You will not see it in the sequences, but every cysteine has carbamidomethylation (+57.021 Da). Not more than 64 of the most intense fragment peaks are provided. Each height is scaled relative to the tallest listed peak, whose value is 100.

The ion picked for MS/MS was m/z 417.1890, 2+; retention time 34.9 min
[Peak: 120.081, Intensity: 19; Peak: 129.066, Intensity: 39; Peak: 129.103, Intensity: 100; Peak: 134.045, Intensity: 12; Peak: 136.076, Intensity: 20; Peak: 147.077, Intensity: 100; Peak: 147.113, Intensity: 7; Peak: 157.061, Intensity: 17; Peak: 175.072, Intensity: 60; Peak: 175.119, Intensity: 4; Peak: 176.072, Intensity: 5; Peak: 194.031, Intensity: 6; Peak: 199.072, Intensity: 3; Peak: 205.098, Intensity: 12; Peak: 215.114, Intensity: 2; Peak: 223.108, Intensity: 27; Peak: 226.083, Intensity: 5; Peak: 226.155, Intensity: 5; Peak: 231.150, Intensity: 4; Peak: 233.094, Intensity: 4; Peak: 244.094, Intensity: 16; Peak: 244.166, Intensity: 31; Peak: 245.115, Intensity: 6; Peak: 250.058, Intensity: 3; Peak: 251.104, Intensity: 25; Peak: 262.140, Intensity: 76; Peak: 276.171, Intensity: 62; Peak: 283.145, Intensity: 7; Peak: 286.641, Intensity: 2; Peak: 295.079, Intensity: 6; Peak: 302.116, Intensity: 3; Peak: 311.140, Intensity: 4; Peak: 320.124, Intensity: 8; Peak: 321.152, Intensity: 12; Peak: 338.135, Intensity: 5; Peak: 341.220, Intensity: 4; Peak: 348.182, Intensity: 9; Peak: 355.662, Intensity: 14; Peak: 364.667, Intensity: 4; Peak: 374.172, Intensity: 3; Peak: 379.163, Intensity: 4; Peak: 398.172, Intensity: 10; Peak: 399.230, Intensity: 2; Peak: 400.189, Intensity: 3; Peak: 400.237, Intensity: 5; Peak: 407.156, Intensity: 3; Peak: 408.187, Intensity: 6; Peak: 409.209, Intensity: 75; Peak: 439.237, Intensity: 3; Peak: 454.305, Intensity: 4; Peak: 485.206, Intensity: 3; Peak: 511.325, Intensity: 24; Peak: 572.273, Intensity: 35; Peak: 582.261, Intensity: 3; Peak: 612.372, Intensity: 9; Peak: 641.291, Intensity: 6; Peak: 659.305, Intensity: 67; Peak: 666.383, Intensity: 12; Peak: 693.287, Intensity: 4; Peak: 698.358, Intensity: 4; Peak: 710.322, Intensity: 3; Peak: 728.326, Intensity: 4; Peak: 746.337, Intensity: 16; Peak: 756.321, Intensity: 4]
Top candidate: SSSYFKD - secure, 99%
Mods: none | Chemical formula: C37H52N8O14 | Share of listed intensity explained: 67% | Bond coverage: 6 of 6 | Protein match: Sorting nexin-9 (SNX9, Q9Y5X1) | Residues: 174-180 | Species: Homo sapiens
Peak annotations:
- 134.045: y1
- 262.140: y2
- 409.209: y3
- 572.273: y4
- 286.641: y4 2+
- 659.305: y5
- 746.337: y6
- 175.072: b2
- 245.115: y2-NH3
- 641.291: y5-H2O
- 321.152: y5-H2O 2+
- 728.326: y6-H2O
- 364.667: y6-H2O 2+
- 157.061: b2-H2O
- 244.094: b3-H2O
- 407.156: b4-H2O
- 147.077: a2
- 408.187: precursor-H2O 2+
- 223.108: SY-CO internal
- 233.094: SY-H2O internal
- 251.104: SY internal
- 276.171: FK internal
- 283.145: YF-CO internal
- 311.140: YF internal
- 320.124: SSY-H2O internal
- 338.135: SSY internal
- 398.172: SYF internal
- 439.237: YFK internal
- 485.206: SSYF internal
- 120.081: imm F
- 136.076: imm Y

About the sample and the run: Organism of origin: Homo sapiens. The peptide ions were fragmented by HCD.